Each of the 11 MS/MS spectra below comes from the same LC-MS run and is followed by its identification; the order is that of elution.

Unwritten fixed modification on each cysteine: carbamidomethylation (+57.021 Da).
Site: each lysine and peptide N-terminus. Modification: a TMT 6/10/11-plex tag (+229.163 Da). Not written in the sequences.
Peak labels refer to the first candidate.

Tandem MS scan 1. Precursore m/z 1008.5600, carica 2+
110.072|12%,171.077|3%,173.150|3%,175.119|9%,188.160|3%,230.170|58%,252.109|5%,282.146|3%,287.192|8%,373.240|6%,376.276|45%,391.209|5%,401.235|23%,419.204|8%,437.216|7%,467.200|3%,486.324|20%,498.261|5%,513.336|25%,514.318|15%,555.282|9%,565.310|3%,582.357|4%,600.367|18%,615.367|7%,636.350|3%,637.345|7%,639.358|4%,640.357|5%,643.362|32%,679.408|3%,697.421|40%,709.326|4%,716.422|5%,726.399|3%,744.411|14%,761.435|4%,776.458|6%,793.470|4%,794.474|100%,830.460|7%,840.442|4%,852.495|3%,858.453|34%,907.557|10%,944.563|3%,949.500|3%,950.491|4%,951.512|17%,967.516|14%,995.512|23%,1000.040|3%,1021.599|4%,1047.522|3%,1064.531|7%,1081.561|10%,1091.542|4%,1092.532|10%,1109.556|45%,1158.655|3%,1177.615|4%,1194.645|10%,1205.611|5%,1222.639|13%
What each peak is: 110.07: H immonium; 230.17: tag ion; 252.11: NH internal; 282.15: PPS internal; 287.19: b1; 373.24: a2; 376.28: y1; 401.24: b2; 419.20: PPSH internal; 467.20: TNHN internal; 486.32: a3; 498.26: b7^2; 513.34: y2; 514.32: b3; 555.28: b8^2; 582.36: y3-H2O; 600.37: y3; 615.37: a4; 643.36: b4; 679.41: y4-H2O; 697.42: y4; 726.40: b5-H2O; 744.41: b5; 776.46: y5-H2O; 794.47: y5; 830.46: a6; 840.44: b6-H2O; 858.45: b6; 907.56: y6; 967.52: a7; 995.51: b7; 1000.04: precursor-NH3^2; 1021.60: y7; 1081.56: a8; 1091.54: b8-H2O; 1092.53: b8-NH3; 1109.56: b8; 1158.66: y8; 1194.65: a9; 1205.61: b9-NH3; 1222.64: b9
Hits:
* GNIETNHNLPPSHK (99%)
Formula: C82[13C]8H144N24[15N]2O26
Calculated monoisotopic mass: 2015.0954 Da
Cleavages seen: 13 of 13
Order not fixed by the main ion series: none

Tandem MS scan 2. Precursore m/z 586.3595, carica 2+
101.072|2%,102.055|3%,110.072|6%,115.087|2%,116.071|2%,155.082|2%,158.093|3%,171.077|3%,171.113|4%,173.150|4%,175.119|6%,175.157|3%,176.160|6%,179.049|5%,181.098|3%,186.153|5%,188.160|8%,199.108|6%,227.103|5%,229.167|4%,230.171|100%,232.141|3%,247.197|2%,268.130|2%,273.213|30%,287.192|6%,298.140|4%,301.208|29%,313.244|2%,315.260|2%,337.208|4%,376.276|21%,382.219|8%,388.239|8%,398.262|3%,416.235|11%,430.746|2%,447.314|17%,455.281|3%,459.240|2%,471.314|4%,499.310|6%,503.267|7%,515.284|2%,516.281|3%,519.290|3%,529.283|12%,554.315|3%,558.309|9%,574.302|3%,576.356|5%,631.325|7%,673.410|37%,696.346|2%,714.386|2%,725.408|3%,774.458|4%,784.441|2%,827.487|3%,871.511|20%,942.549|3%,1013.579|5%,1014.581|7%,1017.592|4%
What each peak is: 102.06: E immonium; 230.17: tag ion; 273.21: a1; 298.14: PEA internal; 301.21: b1; 337.21: y4^2; 376.28: y1; 398.26: b2; 447.31: y2; 471.31: a3; 499.31: b3; 576.36: y3; 673.41: y4; 725.41: b5; 774.46: y5; 871.51: y6
Hits:
* APTPEAK (99%)
Formula: C47[13C]8H92N10[15N]2O15
Calculated monoisotopic mass: 1170.7014 Da
Cleavages seen: 6 of 6
Order not fixed by the main ion series: none

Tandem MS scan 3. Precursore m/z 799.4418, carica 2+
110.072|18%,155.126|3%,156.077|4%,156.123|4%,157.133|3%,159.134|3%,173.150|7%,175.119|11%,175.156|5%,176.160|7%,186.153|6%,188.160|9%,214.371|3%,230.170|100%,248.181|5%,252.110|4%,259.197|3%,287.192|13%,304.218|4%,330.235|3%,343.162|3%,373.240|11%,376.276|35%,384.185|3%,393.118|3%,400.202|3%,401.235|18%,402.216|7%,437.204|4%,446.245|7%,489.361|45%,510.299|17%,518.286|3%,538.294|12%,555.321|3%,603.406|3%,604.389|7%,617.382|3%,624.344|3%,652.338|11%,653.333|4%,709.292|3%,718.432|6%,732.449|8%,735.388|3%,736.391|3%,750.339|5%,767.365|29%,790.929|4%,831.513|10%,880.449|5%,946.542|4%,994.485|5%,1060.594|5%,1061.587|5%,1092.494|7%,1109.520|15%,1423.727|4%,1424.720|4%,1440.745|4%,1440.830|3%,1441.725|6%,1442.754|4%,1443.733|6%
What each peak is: 110.07: H immonium; 230.17: tag ion; 252.11: NH internal; 259.20: a1; 287.19: b1; 343.16: NDL internal; 373.24: a2; 376.28: y1; 384.19: b5^2; 401.24: b2; 489.36: y2; 510.30: a3; 538.29: b3; 604.39: y3; 624.34: a4; 652.34: b4; 718.43: y4; 750.34: b5-NH3; 767.37: b5; 790.93: precursor-NH3^2; 831.51: y5; 880.45: b6; 946.54: y6; 994.49: b7; 1060.59: y7; 1092.49: b8-NH3; 1109.52: b8
Hits:
* GNHNDLNDLK (99%)
Formula: C62[13C]8H114N18[15N]2O22
Calculated monoisotopic mass: 1596.8626 Da
Cleavages seen: 9 of 9
Order not fixed by the main ion series: none

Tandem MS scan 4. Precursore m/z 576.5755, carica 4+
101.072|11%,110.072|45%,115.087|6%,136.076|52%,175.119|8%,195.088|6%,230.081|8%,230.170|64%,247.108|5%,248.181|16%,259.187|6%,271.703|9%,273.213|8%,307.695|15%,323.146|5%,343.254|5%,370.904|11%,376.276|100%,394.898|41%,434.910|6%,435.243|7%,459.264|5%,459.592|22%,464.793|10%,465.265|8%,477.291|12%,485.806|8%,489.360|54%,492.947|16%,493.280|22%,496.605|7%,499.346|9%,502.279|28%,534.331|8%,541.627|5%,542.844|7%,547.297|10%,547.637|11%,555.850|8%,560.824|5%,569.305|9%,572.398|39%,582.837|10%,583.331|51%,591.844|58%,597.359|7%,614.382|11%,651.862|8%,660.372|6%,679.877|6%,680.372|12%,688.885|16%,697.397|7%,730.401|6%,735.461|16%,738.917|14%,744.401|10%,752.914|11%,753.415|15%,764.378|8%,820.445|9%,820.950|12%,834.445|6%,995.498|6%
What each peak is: 101.07: Q immonium; 110.07: H immonium; 136.08: Y immonium; 195.09: HG internal; 230.17: tag ion; 307.70: b3^2; 323.15: HGQ internal; 343.25: b1; 376.28: y1; 394.90: b8^3; 459.59: b10^3; 477.29: b6-NH3^2; 485.81: b6^2; 489.36: y2; 502.28: b11^3; 534.33: b7^2; 572.40: y3-CH4SO; 582.84: b8-H2O^2; 583.33: b8-NH3^2; 591.84: b8^2; 597.36: b3-NH3; 614.38: b3; 651.86: b9-NH3^2; 660.37: b9^2; 679.88: b10-H2O^2; 680.37: b10-NH3^2; 688.89: b10^2; 735.46: y4-CH4SO; 744.40: b11-NH3^2; 752.91: b11^2; 753.42: b11^2 M+1; 834.45: b12^2
Hits:
* IRDSLRPDHGQYM(+15.99)IK (99%)
Formula: C95[13C]8H169N27[15N]2O28S
Calculated monoisotopic mass: 2302.2622 Da
Cleavages seen: 11 of 14
Order not fixed by the main ion series: R2-D3, S4-R6

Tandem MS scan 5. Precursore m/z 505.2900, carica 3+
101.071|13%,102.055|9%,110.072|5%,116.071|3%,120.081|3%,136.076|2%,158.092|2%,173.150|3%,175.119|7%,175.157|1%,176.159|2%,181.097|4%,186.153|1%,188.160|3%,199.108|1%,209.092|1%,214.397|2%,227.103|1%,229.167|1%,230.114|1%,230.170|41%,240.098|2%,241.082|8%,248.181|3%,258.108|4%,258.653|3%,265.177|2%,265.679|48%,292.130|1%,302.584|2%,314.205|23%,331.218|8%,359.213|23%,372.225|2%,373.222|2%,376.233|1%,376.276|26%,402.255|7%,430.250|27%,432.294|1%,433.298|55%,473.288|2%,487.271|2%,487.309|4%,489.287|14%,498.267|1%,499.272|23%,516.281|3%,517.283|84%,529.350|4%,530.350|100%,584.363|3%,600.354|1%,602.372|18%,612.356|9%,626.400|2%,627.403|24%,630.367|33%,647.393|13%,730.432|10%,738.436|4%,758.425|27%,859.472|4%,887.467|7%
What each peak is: 101.07: Q immonium; 102.06: E immonium; 199.11: EP-CO internal; 209.09: EP-H2O internal; 227.10: EP internal; 230.11: QE-CO internal; 230.17: tag ion; 240.10: QE-H2O internal; 258.11: QE internal; 265.68: y3^2; 314.21: y4^2; 331.22: a1; 359.21: b1; 376.28: y1; 402.26: a2; 430.25: b2; 433.30: y2; 489.29: a3; 499.27: b3-H2O; 517.28: b3; 530.35: y3; 602.37: a4; 612.36: b4-H2O; 627.40: y4; 630.37: b4; 730.43: a5; 738.44: y5-H2O; 758.43: b5; 859.47: a6; 887.47: b6
Hits:
* EASLQEPPGK (90%)
Formula: C61[13C]8H114N14[15N]2O21
Calculated monoisotopic mass: 1512.8554 Da
Cleavages seen: 9 of 9
Order not fixed by the main ion series: none

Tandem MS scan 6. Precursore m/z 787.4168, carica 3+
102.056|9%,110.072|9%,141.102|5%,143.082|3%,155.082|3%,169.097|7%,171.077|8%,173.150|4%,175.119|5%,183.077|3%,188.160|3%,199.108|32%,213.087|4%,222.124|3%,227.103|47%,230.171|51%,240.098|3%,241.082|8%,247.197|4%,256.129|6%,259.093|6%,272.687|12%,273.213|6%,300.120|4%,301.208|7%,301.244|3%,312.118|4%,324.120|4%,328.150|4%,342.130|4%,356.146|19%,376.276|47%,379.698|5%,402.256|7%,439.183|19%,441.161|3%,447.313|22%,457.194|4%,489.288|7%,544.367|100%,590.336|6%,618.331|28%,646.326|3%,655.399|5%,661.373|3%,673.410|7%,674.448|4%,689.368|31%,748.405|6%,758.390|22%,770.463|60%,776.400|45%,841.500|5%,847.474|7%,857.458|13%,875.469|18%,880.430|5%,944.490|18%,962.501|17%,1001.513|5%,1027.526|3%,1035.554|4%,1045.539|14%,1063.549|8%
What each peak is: 102.06: E immonium; 141.10: AP-CO internal; 169.10: AP internal; 199.11: TP internal; 227.10: PE internal; 230.17: tag ion; 241.08: EE-H2O internal; 259.09: EE internal; 272.69: y3^2; 273.21: a1; 301.21: b1; 328.15: TPE internal; 356.15: PEE internal; 376.28: y1; 402.26: b2; 447.31: y2; 457.19: TPEE internal; 489.29: b3; 544.37: y3; 590.34: a4; 618.33: b4; 655.40: y4-H2O; 661.37: a5; 673.41: y4; 689.37: b5; 748.41: a6; 758.39: b6-H2O; 770.46: y5; 776.40: b6; 841.50: y6; 847.47: a7; 857.46: b7-H2O; 875.47: b7; 944.49: b8-H2O; 962.50: b8; 1035.55: a9; 1045.54: b9-H2O; 1063.55: b9
Hits:
* ATSEASVSTPEETAPEPAK (99%)
Formula: C95[13C]8H168N22[15N]2O38
Calculated monoisotopic mass: 2359.2160 Da
Cleavages seen: 15 of 18
Order not fixed by the main ion series: P10-T13

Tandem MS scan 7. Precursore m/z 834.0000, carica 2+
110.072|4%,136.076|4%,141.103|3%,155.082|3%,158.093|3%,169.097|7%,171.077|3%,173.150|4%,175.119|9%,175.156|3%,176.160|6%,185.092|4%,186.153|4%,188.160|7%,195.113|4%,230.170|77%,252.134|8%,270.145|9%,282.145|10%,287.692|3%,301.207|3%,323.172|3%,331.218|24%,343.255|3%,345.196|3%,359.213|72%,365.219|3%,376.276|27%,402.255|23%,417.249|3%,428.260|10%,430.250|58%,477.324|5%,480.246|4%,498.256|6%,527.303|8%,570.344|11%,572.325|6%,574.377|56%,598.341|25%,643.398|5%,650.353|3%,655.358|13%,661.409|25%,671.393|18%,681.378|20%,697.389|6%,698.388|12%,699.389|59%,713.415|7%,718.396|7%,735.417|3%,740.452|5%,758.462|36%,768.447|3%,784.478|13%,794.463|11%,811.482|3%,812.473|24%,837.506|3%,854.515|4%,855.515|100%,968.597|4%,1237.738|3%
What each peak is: 141.10: AP-CO internal; 169.10: AP internal; 185.09: PS internal; 195.11: PP internal; 230.17: tag ion; 252.13: PAT-H2O internal; 270.15: PAT internal; 282.15: PPS internal; 331.22: a1; 359.21: b1; 376.28: y1; 402.26: a2; 428.26: y6^2; 430.25: b2; 477.32: y2; 480.25: PPSPT internal; 527.30: b3; 570.34: a4; 574.38: y3; 598.34: b4; 643.40: y4-H2O; 661.41: y4; 671.39: a5; 681.38: b5-H2O; 699.39: b5; 740.45: y5-H2O; 758.46: y5; 784.48: a6; 794.46: b6-H2O; 812.47: b6; 837.51: y6-H2O; 855.52: y6; 968.60: y7; 1237.74: y10
Hits:
* EAPATLPPSPTK (99%)
Formula: C70[13C]8H129N15[15N]2O22
Calculated monoisotopic mass: 1665.9707 Da
Cleavages seen: 11 of 11
Order not fixed by the main ion series: none

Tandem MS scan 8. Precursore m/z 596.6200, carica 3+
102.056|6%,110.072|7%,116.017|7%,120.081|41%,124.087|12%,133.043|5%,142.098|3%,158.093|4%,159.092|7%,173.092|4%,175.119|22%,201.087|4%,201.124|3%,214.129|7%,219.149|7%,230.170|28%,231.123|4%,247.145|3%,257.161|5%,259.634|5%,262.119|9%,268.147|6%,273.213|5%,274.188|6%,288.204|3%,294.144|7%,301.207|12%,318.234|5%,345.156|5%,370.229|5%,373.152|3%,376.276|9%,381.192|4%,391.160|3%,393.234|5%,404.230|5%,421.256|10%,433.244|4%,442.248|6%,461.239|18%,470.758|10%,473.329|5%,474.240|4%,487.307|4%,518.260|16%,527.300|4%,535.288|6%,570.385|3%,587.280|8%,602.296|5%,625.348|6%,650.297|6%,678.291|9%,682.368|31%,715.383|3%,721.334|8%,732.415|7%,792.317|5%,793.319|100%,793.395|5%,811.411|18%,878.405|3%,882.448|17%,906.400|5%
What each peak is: 102.06: E immonium; 120.08: F immonium; 133.04: C(cam) immonium; 158.09: y1-NH3; 173.09: AE-CO internal; 175.12: y1; 201.09: AE internal; 219.15: FV-CO internal; 230.17: tag ion; 247.15: FV internal; 257.16: y2-NH3; 262.12: GGF internal; 273.21: a1; 274.19: y2; 301.21: b1; 391.16: EGGF internal; 404.23: y3-NH3; 421.26: y3; 433.24: a2; 461.24: b2; 518.26: b3; 625.35: y5; 650.30: a4; 678.29: b4; 682.37: y6; 793.32: b5; 793.40: y7-H2O; 811.41: y7; 878.41: a6; 882.45: y8; 906.40: b6
Hits:
* ACGCDLAEGGFFVR (99%)
Formula: C74[13C]4H119N20[15N]O23S2
Calculated monoisotopic mass: 1786.8334 Da
Cleavages seen: 12 of 13
Order not fixed by the main ion series: G10-F11

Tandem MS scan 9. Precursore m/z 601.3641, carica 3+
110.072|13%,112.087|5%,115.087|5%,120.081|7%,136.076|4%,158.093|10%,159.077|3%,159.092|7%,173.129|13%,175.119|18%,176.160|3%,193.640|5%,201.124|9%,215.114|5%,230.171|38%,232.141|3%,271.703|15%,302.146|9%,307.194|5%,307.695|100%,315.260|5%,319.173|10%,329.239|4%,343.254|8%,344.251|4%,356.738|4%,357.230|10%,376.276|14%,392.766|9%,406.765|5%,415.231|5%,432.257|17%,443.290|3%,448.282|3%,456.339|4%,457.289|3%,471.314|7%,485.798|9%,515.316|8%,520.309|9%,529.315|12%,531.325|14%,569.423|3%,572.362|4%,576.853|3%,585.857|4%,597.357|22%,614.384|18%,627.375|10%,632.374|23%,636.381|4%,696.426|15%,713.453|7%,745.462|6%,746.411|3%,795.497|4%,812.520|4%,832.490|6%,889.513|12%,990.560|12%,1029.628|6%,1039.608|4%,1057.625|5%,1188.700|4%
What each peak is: 112.09: R-NH3 immonium; 158.09: y1-NH3; 159.08: TG internal; 173.13: VT-CO internal; 175.12: y1; 193.64: b1^2; 201.12: VT internal; 215.11: y2-NH3; 230.17: tag ion; 232.14: y2; 302.15: y3-NH3; 307.70: b3^2; 319.17: y3; 357.23: b4^2; 406.77: b5^2; 415.23: y4-NH3; 432.26: y4; 448.28: b6-H2O^2; 457.29: b6^2; 485.80: b7^2; 520.31: b8-H2O^2; 529.32: b8^2; 531.33: y5; 576.85: b9-H2O^2; 585.86: b9^2; 597.36: b3-NH3; 614.38: b3; 627.38: b10-H2O^2; 632.37: y6; 636.38: b10^2; 696.43: b4-NH3; 713.45: b4; 745.46: y7; 795.50: b5-NH3; 812.52: b5; 832.49: y8; 889.51: y9; 990.56: y10; 1029.63: a8; 1039.61: b8-H2O; 1057.63: b8; 1188.70: y12
Hits:
* RLDVVTGSLTVLSGR (99%)
Formula: C75[13C]4H141N22[15N]O24
Calculated monoisotopic mass: 1801.0624 Da
Cleavages seen: 13 of 14
Order not fixed by the main ion series: L2-D3

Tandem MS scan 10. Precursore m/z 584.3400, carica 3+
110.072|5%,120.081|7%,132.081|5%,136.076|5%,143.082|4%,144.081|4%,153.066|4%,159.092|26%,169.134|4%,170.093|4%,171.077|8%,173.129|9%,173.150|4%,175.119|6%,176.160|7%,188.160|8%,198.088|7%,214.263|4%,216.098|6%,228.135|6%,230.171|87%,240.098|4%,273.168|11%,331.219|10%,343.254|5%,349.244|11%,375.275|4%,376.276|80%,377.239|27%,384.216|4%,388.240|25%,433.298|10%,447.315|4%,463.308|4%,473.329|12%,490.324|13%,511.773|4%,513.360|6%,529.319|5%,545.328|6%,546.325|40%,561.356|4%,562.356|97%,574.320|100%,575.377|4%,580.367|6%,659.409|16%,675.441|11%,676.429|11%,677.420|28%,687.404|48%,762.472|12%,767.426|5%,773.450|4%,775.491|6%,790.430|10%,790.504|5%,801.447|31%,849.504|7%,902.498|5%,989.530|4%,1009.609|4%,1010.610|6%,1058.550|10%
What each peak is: 159.09: W immonium; 198.09: NT-H2O internal; 216.10: NT internal; 228.14: IN internal; 230.17: tag ion; 273.17: y2-NH3^2; 331.22: b1; 376.28: y1; 388.24: b2; 545.33: y2-NH3; 546.33: a3; 562.36: y2; 574.32: b3; 659.41: a4; 675.44: y3; 687.40: b4; 762.47: y4; 773.45: a5; 801.45: b5; 849.50: y5; 902.50: b6; 989.53: b7; 1058.55: b8-H2O
Hits:
* TGWINTSSIWK (90%)
Formula: C76[13C]8H129N17[15N]2O21
Calculated monoisotopic mass: 1749.9820 Da
Cleavages seen: 10 of 10
Order not fixed by the main ion series: none

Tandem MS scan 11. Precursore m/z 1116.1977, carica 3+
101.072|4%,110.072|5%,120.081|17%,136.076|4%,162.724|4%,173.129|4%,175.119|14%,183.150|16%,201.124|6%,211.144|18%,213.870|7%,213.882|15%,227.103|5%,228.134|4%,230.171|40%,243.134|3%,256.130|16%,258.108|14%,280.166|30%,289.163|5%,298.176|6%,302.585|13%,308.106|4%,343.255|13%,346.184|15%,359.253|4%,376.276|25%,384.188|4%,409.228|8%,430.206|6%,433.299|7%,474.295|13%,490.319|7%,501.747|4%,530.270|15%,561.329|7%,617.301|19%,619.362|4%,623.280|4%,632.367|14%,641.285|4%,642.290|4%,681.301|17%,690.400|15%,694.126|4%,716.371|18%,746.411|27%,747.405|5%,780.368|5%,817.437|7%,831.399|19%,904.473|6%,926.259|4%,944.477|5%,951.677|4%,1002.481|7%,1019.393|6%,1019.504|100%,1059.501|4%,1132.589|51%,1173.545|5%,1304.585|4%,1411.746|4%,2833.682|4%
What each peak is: 120.08: F immonium; 173.13: LS-CO internal; 175.12: y1; 183.15: LP-CO internal; 201.12: LS internal; 211.14: LP internal; 230.17: tag ion; 243.13: IE internal; 280.17: PLS-H2O internal; 289.16: y2; 298.18: PLS internal; 308.11: CF internal; 343.26: b1; 474.30: b2; 530.27: y5-CH4SO; 561.33: b3; 617.30: y6-CH4SO; 632.37: b4; 681.30: y6; 716.37: y7-CH4SO; 746.41: b5; 780.37: y7; 817.44: b6; 831.40: y8-CH4SO; 904.47: b7; 944.48: y9-CH4SO; 1002.48: b8-NH3; 1019.50: b8; 1059.50: y10-CH4SO; 1132.59: b9; 1173.55: y11-CH4SO; 1304.59: y12-CH4SO; 1411.75: b12-H2O
Hits:
* LMSANASDLPLSIECFMNDIDVSGTM(+15.99)NR (90%)
Formula: C136[13C]4H229N36[15N]O49S4
Calculated monoisotopic mass: 3345.5552 Da
Cleavages seen: 13 of 27
Order not fixed by the main ion series: P10-D21, S23-M26

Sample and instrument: Source species: Mus musculus. Sample conditions: material: skeletal muscle. Proteolysis: trypsin. For these measurements the instrument was Q Exactive HF.